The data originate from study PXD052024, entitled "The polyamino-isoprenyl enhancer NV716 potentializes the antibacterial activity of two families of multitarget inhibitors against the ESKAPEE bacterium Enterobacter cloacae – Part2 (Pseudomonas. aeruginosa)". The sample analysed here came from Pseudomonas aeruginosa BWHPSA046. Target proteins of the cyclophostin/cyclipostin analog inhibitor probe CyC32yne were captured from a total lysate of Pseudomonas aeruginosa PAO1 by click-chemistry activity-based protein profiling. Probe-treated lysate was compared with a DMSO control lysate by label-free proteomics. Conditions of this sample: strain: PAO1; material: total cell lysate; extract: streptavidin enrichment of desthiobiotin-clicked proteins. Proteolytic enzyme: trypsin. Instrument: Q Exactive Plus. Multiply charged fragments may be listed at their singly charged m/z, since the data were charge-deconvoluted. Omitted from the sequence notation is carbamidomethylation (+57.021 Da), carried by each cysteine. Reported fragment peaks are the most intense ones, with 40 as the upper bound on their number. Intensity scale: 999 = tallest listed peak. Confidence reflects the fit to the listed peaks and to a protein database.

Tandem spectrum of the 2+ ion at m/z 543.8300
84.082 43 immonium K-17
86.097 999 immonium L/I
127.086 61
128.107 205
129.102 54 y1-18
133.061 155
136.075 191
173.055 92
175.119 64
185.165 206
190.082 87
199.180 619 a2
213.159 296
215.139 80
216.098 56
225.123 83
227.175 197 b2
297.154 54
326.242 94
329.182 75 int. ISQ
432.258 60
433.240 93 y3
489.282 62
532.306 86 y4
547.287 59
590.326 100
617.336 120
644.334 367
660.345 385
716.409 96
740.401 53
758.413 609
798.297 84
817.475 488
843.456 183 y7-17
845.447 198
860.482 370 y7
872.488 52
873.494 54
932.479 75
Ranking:
  IISQLVK[+43.0058]DK (confidence 0.35)